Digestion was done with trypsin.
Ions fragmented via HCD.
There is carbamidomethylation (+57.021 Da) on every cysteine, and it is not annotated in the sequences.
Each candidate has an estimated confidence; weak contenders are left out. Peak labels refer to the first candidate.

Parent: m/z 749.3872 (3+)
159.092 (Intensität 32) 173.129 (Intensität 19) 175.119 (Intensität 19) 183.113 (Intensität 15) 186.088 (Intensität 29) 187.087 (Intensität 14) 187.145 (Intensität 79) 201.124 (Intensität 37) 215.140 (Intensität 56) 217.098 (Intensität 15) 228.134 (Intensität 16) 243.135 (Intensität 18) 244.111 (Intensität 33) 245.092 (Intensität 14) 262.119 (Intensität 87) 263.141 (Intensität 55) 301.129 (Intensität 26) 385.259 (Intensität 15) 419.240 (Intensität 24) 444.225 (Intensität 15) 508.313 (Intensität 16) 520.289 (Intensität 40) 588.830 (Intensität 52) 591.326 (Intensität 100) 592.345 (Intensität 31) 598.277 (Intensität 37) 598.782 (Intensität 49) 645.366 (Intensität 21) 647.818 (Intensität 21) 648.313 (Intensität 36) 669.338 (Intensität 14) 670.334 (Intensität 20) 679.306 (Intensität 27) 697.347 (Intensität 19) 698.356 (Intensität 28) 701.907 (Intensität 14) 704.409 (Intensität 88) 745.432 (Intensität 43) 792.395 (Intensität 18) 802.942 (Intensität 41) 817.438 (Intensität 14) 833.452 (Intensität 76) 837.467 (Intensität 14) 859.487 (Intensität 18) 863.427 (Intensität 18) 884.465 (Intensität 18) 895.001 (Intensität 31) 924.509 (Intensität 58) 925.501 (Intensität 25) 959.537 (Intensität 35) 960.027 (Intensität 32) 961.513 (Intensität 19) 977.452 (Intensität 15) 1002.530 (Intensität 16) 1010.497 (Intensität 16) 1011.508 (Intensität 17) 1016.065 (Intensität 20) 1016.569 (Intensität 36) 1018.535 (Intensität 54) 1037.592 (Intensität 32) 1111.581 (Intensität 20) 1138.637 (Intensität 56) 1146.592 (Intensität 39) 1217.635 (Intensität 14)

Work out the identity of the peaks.
Imm-W (159.092), int GAG (186.088), int GVA (228.134), b2+ (244.111), y2+ (263.141), b3+ (301.129), y3+ (419.240), int CIIG (444.225), y4+ (520.289), y5+ (591.326), y6+ (704.409), y7+ (833.452), y8+ (961.513), b10-H2O+ (1011.508), y9+ (1018.535), y11+ (1146.592), y12+ (1217.635)

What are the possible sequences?
GWGVSCIIGVAGAGQEIATRPF
ID confidence: firm, 99%

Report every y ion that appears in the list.
y2, y3, y4, y5, y6, y7, y8, y9, y11 and y12.